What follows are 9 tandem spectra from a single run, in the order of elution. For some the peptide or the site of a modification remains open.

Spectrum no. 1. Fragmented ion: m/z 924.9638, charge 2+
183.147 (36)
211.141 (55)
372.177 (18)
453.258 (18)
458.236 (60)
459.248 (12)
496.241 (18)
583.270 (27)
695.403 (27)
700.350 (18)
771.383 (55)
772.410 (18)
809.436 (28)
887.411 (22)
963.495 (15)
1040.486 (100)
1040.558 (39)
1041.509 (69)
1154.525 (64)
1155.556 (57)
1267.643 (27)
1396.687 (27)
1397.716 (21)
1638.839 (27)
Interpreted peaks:
458.236 y4
700.350 y6
1040.486 y10
1154.525 y11
1267.643 y12
1396.687 y13
211.141 b2
695.403 b6
809.436 b7
183.147 a2
372.177 int(IEE)
583.270 int(PGDALE)
Best candidate: PLIEELNPGDALEPEGR (highly likely, 90%)

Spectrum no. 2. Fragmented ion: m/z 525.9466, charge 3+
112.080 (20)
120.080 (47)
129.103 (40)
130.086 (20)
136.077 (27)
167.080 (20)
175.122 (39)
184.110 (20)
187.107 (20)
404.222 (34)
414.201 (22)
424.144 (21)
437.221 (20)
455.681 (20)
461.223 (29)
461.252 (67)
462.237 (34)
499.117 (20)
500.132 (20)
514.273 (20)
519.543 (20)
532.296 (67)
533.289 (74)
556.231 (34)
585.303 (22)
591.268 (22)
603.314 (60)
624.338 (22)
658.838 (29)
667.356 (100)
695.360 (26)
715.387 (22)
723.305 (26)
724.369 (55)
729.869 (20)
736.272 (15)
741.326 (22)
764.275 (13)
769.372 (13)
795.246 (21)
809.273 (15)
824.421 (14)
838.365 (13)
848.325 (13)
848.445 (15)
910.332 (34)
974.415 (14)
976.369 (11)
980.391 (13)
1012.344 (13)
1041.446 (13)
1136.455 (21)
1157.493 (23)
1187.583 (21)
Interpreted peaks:
175.122 y1
667.356 y12^2
724.369 y13^2
658.838 y12-17^2
Best candidate: KNAKALAC[Carbamidomethyl]SSLQER (less likely, 20%) or KNPLGLIIALDENK, carrying a potassium ion in place of a proton (+37.956 Da) at an undetermined site (less likely, 10%)
Different peptides fit this precursor.

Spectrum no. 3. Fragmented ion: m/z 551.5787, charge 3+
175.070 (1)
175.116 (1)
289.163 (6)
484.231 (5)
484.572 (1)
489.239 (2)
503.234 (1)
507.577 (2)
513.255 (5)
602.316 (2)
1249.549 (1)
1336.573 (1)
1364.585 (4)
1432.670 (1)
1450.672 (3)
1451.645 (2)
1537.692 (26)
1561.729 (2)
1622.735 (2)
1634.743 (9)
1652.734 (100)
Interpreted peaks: -
Best candidate: no peptide assigned

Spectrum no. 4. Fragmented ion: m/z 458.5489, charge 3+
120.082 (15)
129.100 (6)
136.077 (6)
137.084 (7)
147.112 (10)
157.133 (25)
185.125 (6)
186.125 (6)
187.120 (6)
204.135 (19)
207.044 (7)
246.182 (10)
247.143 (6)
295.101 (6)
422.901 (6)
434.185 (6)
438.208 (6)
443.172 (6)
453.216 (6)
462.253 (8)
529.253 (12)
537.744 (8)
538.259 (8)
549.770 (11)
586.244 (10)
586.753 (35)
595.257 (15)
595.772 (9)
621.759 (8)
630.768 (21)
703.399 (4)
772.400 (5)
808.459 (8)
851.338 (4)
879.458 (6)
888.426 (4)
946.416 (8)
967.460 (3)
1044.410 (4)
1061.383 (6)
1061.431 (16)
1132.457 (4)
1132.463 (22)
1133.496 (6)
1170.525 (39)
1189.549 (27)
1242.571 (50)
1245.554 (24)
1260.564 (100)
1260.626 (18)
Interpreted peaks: -
Best candidate: unknown

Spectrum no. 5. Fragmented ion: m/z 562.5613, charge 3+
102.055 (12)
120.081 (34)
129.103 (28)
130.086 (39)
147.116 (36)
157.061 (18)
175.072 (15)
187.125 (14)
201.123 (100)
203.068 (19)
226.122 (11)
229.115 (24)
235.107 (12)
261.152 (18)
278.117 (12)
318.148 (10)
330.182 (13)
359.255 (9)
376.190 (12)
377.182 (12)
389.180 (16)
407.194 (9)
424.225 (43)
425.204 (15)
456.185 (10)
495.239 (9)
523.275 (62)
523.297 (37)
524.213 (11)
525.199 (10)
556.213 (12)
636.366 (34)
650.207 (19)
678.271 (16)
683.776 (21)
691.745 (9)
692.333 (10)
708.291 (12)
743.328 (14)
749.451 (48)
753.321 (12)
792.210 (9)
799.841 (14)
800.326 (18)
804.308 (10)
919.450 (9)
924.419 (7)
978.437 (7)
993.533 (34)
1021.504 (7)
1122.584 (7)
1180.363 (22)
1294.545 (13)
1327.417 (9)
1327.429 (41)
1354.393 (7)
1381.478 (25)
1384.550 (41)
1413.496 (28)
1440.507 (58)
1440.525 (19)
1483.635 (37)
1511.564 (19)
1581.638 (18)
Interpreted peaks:
1384.550 y10
1483.635 y11
799.841 y12^2
203.068 b2
792.210 b6
1180.363 b9
1327.429 b10
1440.507 b11
129.103 y1-18
130.086 y1-17
683.776 y10-18^2
1581.638 y12-17
175.072 a2
102.055 immonium E
120.081 immonium F
Best candidate: SDVYC[Carbamidomethyl]EVC[Carbamidomethyl]EFLVK with a calcium ion in place of two protons (+37.947 Da); the site is not settled (highly likely, 90%)

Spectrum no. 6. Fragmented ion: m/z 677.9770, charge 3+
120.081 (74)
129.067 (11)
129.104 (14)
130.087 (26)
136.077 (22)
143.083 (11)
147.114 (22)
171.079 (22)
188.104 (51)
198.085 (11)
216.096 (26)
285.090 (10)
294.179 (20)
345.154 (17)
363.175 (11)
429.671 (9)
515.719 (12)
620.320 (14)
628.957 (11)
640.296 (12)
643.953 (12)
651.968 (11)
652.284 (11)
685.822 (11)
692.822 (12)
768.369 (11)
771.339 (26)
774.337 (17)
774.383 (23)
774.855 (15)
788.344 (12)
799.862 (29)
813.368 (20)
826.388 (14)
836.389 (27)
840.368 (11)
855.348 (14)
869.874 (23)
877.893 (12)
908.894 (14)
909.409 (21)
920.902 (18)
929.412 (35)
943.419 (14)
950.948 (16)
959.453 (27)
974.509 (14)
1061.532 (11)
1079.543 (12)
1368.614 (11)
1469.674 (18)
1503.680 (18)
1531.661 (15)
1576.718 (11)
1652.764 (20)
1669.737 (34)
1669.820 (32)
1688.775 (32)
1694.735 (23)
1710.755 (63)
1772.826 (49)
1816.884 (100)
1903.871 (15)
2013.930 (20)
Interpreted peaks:
147.114 y1
294.179 y2
620.320 y4
974.509 y8
1061.532 y9
1669.820 y15
1816.884 y16
959.453 y17^2
216.096 b2
363.175 b3
129.104 y1-18
130.087 y1-17
1652.764 y15-17
826.388 y15-18^2
950.948 y17-17^2
198.085 b2-18
345.154 b3-18
188.104 a2
120.081 immonium F
136.077 immonium Y
Best candidate: NTFAEVTGLSPGVTYYFK, carrying a potassium ion in place of a proton (+37.956 Da) at an undetermined site (about even, 40%)

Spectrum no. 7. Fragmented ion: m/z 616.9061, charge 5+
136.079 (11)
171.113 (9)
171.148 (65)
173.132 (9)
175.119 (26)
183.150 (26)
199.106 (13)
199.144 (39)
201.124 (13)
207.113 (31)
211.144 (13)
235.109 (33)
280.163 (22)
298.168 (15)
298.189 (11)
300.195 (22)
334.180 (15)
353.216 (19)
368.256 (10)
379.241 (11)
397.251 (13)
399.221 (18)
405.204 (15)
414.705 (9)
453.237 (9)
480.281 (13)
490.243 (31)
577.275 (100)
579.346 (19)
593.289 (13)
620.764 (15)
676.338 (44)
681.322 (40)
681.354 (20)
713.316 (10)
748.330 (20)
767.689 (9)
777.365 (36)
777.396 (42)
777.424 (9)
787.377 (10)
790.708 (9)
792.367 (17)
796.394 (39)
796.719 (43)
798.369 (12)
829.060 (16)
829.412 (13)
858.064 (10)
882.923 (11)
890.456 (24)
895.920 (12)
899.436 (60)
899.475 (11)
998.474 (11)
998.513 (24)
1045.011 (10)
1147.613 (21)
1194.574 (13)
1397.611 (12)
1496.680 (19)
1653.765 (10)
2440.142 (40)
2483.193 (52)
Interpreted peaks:
175.119 y1
490.243 y3
577.275 y4
676.338 y5
777.396 y6
890.456 y7
1147.613 y10
1397.611 y12
796.394 y21^3
199.144 b2
300.195 b3
397.251 b4
379.241 b4-18
579.346 b6-18
1194.574 b23-17^2
171.148 a2
Best candidate: VVTPLSPPTNLHLEANPDTGVLTVSWER with a calcium ion in place of two protons (+37.947 Da); the site is not settled (about even, 40%)

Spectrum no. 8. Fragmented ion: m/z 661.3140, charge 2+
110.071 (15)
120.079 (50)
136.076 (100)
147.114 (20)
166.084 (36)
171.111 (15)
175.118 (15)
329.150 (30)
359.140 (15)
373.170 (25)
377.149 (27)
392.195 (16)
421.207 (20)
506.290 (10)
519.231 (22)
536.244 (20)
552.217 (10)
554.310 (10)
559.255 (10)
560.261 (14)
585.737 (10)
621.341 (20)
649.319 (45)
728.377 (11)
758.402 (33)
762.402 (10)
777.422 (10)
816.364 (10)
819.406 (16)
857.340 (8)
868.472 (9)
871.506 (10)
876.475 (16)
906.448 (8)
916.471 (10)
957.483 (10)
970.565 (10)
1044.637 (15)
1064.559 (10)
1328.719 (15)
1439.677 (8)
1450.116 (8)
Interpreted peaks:
166.084 y1
329.150 y2
373.170 b4
649.319 b6
762.402 b7
906.448 b9
421.207 int(SGLY)
120.079 immonium F
136.076 immonium Y
Best candidate: IDSGLYLGSSYF (almost certain, 99%)

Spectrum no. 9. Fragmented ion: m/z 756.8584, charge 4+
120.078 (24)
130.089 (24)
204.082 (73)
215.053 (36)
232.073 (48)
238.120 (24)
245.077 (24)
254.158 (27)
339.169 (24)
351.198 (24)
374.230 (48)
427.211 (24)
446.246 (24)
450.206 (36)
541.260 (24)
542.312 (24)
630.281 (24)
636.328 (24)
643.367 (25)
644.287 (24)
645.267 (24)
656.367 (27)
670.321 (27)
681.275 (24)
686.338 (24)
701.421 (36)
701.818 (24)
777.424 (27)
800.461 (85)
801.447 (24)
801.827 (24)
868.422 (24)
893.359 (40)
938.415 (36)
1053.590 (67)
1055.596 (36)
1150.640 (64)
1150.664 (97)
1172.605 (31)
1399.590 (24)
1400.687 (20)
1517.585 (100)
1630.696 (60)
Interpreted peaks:
800.461 y7
1053.590 y10
1150.640 y11
1172.605 y22^2
232.073 b2
681.275 b6
893.359 b8
1517.585 b14
1630.696 b15
204.082 a2
450.206 int(PSHQ)
541.260 int(PTLDN)
120.078 immonium F
Best candidate: AC[Carbamidomethyl]PSHQPDISSGLELPFPPGVPTLDNIK, carrying a calcium ion in place of two protons (+37.947 Da) at an undetermined site (about even, 40%)

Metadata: Organisms in this study: Pan troglodytes and Pongo pygmaeus. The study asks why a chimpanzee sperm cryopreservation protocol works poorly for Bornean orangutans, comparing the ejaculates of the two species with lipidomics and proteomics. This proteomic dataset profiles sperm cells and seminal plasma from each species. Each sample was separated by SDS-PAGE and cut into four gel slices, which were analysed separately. Sample conditions: material: seminal plasma. The digestion used trypsin. For these measurements the instrument was Orbitrap Fusion.